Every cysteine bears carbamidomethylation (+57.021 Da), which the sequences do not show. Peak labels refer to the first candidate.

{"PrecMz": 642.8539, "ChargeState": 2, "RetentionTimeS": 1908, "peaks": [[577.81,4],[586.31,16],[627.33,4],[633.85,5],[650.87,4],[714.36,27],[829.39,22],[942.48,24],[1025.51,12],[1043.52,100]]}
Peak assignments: {"y5": 627.33, "y6": 714.36, "y7": 829.39, "y8": 942.48, "y9": 1043.52, "y10(2+)": 586.31, "y9-H2O": 1025.51, "parent-H2O(2+)": 633.85}
Sequences that fit:
1) IKTLDSGFFTR: 0.99
Precursor error: +4.6 ppm; Intensity explained: 96%; Order taken from the database: G7-R11

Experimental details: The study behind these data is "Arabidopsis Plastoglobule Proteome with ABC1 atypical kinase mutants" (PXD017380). In terms of species, the sample is from Arabidopsis thaliana. Proteolytic enzyme: trypsin. Instrument | Q Exactive.